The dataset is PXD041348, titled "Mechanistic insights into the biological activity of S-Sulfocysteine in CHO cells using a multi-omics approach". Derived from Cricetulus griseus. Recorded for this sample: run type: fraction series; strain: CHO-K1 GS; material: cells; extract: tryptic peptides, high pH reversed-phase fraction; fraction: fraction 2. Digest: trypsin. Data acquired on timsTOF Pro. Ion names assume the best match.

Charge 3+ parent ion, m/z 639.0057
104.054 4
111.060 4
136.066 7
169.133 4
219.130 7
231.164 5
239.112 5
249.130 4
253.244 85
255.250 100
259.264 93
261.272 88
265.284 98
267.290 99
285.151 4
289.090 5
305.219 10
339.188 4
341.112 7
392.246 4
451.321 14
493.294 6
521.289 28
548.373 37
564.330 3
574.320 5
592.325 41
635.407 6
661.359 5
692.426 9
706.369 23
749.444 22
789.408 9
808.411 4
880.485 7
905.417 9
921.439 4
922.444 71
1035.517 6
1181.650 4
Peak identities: 451.321 y1, 548.373 y2, 635.407 y3, 692.426 y4, 749.444 y5, 880.485 y6, 392.246 b1, 521.289 b2, 592.325 b3, 706.369 b4, 922.444 b6, 574.320 b3-18, 789.408 b5-18, 905.417 b6-17, 493.294 a2, 564.330 a3, 104.054 imm. M
Ranking:
1) [TMTpro]-SEANTDLMGGSPK[TMTpro] 0.99
PTMs: a TMTpro tag on the N-terminus and a TMTpro tag on K13
Elemental formula: C68[13C]14H137N17[15N]4O28S
Theoretical neutral mass: 1914.0014 Da
Intensity explained: 31%
Bonds covered: 11 of 12
Source protein: Monocarboxylate transporter 1 (Slc16a1, G3IDS7)
Protein positions: 220-232
Organism: Cricetulus griseus
Measured neutral mass: 1913.995 Da
Order not fixed by the main ion series: T5-D6